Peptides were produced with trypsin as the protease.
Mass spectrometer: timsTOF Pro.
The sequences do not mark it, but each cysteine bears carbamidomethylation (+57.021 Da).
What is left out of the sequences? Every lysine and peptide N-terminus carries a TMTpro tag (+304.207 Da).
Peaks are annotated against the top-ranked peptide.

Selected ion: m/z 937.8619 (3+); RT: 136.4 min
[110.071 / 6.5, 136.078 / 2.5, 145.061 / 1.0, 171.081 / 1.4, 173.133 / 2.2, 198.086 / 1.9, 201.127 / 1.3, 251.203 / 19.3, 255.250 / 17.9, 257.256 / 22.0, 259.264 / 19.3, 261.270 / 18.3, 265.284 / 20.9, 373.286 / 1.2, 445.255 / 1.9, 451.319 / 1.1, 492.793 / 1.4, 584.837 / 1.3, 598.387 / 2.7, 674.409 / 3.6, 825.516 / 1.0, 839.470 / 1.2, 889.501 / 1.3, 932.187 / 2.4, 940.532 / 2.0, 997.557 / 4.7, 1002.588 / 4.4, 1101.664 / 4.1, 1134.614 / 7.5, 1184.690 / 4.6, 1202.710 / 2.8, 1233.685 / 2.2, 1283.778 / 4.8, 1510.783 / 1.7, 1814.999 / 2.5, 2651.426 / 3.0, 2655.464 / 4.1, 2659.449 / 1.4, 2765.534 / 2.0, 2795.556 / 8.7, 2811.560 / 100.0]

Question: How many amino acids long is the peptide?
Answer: Residue count: 20.

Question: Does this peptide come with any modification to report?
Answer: No, there is none to report.

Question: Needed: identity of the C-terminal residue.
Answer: Lysine (K).

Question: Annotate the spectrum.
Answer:
* 451.319 = y1 +K
* 598.387 = y2 +F
* 825.516 = y4 +QV
* 940.532 = y5 +D
* 997.557 = y6 +G
* 1134.614 = y7 +H
* 1233.685 = y8 +V
* 1510.783 = y10 +YN
* 674.409 = b4
* 889.501 = b6 +NT
* 1002.588 = b7 +I
* 1101.664 = b8 +V
* 1202.710 = b9 +T
* 1814.999 = b14
* 1184.690 = b9-H2O
* 1283.778 = b10-H2O
* 932.187 = precursor-NH3+++
* 2811.560 = precursor
* 110.071 = Imm-H
* 136.078 = Imm-Y

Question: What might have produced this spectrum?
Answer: NAALNTIVTVYNVHGDQVFK - confident, 99%

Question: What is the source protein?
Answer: Cytoskeleton-associated protein 5 (Ckap5, A0A8C2M2M6), residues 1384 to 1403 (not unique: other genes encoding it, 1).

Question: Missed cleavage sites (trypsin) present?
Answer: Missed cleavages: none.

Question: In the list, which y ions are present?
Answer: y1, y2, y4, y5, y6, y7, y8 and y10.